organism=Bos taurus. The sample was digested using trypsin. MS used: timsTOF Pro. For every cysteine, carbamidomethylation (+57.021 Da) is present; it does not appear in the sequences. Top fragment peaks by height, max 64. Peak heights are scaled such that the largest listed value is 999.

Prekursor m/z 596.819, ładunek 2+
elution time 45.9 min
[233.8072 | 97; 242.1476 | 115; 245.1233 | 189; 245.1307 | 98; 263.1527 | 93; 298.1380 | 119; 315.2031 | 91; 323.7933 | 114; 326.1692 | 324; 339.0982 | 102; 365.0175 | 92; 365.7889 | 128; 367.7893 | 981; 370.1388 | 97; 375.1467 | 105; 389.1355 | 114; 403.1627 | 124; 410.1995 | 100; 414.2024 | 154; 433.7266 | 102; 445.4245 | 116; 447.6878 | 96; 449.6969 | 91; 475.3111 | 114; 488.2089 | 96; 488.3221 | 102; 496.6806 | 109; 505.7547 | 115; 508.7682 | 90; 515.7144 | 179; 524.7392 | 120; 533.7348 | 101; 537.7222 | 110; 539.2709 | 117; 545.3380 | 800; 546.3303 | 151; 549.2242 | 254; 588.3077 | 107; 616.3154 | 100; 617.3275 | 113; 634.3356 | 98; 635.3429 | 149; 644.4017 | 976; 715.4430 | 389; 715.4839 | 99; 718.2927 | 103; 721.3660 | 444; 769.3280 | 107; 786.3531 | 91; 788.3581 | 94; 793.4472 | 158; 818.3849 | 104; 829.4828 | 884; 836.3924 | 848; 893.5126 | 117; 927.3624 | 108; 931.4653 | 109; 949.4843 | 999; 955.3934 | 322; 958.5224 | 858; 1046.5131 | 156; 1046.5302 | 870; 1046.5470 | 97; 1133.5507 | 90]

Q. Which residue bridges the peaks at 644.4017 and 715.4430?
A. gap=71.0413; residue=alanine (A); residue mass=71.0371

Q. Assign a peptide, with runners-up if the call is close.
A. AYENAVGILSR, probability 0.99

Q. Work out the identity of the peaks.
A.
y4 488.3221
y5 545.3380
y6 644.4017
y7 715.4430
y8 829.4828
y9 958.5224
b5 549.2242
b8 818.3849
b9 931.4653
y2-NH3 245.1233
precursor-NH3++ 588.3077

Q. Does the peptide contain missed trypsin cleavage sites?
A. Count: 0.